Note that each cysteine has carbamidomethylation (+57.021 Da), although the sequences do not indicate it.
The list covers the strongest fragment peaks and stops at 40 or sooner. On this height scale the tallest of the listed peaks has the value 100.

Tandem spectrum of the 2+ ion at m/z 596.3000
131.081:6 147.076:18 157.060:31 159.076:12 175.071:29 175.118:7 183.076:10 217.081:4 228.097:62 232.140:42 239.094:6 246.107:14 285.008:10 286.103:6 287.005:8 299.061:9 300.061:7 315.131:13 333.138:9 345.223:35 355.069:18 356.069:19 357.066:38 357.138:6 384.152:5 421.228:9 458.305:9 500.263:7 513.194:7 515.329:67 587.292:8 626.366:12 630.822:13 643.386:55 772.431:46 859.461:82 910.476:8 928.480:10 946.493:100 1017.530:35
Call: SSASSEQGLLGR [confident, 99%]
Modified residues: none
Chemical formula: C47H82N16O20
Calculated monoisotopic mass: 1190.5891 Da
Precursor error: -3.1 ppm
Share of listed intensity explained: 81%
Taxon: Homo sapiens
Order not shown by the fragments: none
Marked peaks: {"131.081": "internal-SA-CO", "147.076": "a2", "157.060": "b2-H2O", "159.076": "internal-SA", "175.071": "b2", "175.118": "y1", "217.081": "internal-SE", "228.097": "b3-H2O", "232.140": "y2", "246.107": "b3", "315.131": "b4-H2O", "333.138": "b4", "345.223": "y3", "421.228": "y8-H2O++", "458.305": "y4", "500.263": "y10-H2O++", "515.329": "y5", "587.292": "prec-H2O++", "626.366": "y6-NH3", "643.386": "y6", "772.431": "y7", "859.461": "y8", "928.480": "y9-H2O", "946.493": "y9", "1017.530": "y10"}

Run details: The sample analysed here came from Homo sapiens. The data were collected using HCD fragmentation.